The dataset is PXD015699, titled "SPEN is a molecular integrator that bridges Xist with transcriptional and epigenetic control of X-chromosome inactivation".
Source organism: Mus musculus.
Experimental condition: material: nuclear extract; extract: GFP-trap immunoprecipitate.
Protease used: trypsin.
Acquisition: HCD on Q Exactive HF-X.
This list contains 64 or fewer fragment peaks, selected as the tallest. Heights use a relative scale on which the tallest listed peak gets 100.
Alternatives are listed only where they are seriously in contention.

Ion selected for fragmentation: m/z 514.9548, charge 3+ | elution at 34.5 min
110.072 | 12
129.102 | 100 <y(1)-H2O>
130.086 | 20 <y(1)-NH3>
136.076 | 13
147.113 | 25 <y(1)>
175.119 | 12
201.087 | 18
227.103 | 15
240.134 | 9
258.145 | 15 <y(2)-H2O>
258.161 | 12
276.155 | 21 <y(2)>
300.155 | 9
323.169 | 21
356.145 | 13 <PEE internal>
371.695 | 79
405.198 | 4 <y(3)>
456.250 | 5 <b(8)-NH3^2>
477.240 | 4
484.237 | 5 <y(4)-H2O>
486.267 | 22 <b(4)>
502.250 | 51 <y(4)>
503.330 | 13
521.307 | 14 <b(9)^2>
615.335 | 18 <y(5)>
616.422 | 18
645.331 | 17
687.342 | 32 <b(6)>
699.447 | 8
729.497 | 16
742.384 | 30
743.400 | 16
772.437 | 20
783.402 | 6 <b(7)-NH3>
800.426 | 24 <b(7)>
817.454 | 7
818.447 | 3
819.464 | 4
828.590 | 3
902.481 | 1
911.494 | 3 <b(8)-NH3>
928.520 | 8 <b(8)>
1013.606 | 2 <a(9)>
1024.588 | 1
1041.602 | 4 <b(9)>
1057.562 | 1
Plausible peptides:
* RLTDSNLKIPEEK [99%]
Mods: none | Elemental formula: C66H115N19O23 | Monoisotopic mass: 1541.8413 Da | Precursor mass error: +0.8 ppm | Intensity explained: 52% | Neutral mass: 1541.843 Da | Order not fixed by the main ion series: R1-D4, S5-N6